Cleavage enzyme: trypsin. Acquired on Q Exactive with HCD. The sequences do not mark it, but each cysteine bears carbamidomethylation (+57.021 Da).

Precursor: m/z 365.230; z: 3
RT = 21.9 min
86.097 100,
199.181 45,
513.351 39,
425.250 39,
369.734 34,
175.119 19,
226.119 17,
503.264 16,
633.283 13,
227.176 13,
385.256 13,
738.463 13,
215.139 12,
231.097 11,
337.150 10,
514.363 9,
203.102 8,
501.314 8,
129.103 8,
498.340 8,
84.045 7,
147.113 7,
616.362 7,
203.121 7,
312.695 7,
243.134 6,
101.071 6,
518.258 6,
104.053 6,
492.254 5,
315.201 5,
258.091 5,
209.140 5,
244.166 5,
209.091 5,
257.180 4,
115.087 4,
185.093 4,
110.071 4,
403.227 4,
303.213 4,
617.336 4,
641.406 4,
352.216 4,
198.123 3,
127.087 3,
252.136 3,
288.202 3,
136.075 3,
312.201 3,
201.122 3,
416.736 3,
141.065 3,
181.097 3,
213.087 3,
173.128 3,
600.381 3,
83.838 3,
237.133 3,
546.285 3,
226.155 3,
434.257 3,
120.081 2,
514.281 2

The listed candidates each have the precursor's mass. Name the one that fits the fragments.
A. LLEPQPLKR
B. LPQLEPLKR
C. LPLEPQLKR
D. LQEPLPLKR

Option: A; peptide: LLEPQPLKR. Matching b and y ions: 9 for A, 4 for B, 3 for C and 4 for D.

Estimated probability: 0.99
Assignments: 175.119: y1 +R | 303.213: y2 +K | 513.351: y4 +PL | 257.180: y4²⁺ | 641.406: y5 +Q | 738.463: y6 +P | 369.734: y6²⁺ | 434.257: y7²⁺ +E | 227.176: b2 +LL | 312.695: y5-NH3²⁺ | 425.250: y7-H2O²⁺ | 199.181: a2 | 198.123: internal-PQ-CO | 215.139: internal-LE-CO | 226.119: internal-PQ | 243.134: internal-LE | 84.045: immonium E-H2O | 86.097: immonium L/I | 101.071: immonium Q